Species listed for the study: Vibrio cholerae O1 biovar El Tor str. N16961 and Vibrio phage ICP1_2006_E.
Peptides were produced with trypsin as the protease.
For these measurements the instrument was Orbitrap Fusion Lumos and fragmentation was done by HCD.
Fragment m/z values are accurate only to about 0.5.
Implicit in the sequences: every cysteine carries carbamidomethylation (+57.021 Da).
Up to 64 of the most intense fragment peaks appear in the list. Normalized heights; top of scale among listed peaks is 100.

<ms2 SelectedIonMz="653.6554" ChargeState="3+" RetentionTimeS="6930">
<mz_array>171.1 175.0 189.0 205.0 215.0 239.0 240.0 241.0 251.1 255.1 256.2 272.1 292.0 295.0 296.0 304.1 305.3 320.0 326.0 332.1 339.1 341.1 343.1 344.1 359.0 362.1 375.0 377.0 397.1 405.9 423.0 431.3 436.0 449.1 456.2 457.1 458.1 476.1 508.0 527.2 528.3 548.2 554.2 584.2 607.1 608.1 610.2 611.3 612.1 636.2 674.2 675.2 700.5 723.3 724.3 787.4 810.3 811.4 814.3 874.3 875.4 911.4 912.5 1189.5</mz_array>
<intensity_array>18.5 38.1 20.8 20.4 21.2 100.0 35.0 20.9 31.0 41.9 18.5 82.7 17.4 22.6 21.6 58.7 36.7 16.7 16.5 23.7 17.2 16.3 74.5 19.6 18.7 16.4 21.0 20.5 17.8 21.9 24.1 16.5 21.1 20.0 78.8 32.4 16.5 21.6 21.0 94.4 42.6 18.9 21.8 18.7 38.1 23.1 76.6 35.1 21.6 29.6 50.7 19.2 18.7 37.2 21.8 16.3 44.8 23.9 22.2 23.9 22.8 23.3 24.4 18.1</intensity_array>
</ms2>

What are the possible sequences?
#1 MGDFGVVDYTSLM[Oxidation]ALAPR (99%)

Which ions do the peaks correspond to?
y5 at 527.2, y2 at 272.1, y4 at 456.2, y3 at 343.1, b3 at 304.1, y6 at 674.2, y5 13C at 528.3, y1 at 175.0, b6 at 607.1, y4 13C at 457.1, a4 at 423.0, y8 at 874.3, b5 at 508.0, b2 at 189.0, y6 13C at 675.2, y7 at 787.4

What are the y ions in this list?
y1, y2, y3, y4, y5, y6, y7 and y8.

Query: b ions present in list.
b2, b3, b5 and b6.

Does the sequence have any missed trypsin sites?
No missed sites.